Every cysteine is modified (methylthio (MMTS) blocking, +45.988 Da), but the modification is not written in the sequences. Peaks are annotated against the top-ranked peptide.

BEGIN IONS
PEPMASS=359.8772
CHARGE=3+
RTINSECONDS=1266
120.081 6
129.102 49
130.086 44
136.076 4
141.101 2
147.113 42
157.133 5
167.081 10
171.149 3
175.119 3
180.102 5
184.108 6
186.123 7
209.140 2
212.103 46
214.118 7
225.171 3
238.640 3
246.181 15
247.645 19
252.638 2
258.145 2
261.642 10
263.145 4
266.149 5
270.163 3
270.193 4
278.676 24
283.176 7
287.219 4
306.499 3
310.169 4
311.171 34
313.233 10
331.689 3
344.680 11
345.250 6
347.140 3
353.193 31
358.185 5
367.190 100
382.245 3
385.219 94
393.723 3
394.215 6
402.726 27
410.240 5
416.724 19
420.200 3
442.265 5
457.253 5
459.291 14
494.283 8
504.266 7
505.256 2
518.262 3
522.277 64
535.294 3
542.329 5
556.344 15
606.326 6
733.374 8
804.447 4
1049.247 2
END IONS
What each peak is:
  147.113 y1 +K
  246.181 y2 +V
  345.250 y3 +V
  459.291 y4 +N
  556.344 y5 +P
  278.676 y5++
  270.193 b2 +RL
  385.219 b3 +D
  522.277 b4 +H
  261.642 b4++
  310.169 b5++ +P
  733.374 b6 +N
  367.190 b6++
  416.724 b7++ +V
  129.102 y1-H2O
  130.086 y1-NH3
  442.265 y4-NH3
  270.163 y5-NH3++
  184.108 b3-H2O++
  504.266 b4-H2O
  505.256 b4-NH3
  252.638 b4-H2O++
  358.185 b6-H2O++
  457.253 b8-H2O++
  494.283 a4
  186.123 internal NV-CO
  212.103 internal PN
  214.118 internal NV
  311.171 internal PNV
  410.240 internal PNVV
Putative peptide: RLDHPNVVK [99%]
Mods: none; Calculated mass: 1076.6091 Da; Error: +0.6 ppm; Explained intensity: 75%; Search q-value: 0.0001; Precursor neutral mass: 1076.610 Da; Residues the ladder does not order: R1-L2

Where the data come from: The origin of the sample is Marchantia polymorpha. Cleavage enzyme: trypsin. Data were collected with HCD fragmentation on Orbitrap Exploris 480.